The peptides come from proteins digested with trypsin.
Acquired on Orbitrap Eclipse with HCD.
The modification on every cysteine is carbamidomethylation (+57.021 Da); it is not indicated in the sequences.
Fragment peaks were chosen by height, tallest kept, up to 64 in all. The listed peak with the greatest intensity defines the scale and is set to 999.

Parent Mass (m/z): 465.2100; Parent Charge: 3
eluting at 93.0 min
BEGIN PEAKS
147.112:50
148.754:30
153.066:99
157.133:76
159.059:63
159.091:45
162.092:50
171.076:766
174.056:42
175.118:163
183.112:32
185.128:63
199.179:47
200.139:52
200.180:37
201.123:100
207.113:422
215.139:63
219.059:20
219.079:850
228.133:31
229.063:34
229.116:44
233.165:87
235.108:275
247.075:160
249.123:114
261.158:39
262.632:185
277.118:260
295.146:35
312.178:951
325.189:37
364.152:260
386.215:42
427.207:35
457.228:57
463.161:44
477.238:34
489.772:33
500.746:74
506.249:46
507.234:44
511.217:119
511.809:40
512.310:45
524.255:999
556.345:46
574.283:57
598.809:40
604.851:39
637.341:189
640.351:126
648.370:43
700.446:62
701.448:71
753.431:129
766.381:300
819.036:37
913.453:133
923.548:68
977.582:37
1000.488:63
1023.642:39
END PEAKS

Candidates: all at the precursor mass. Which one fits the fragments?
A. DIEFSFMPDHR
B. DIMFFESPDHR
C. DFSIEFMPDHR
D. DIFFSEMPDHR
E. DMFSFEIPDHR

DMFSFEIPDHR, choice E.

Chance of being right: 99%
Ion assignments:
y1	175.118
internal FS-CO	207.113
a2	219.079
b2-H2O	229.063
internal FS	235.108
b2	247.075
internal FE-CO	249.123
y4++	262.632
internal FE	277.118
y2-NH3	295.146
y2	312.178
internal SFE	364.152
y3	427.207
y7++	457.228
b4-H2O	463.161
y8++	500.746
y4-H2O	506.249
y4-NH3	507.234
internal FSFE	511.217
y4	524.255
y9++	574.283
y5	637.341
y6	766.381
y7	913.453
y8	1000.488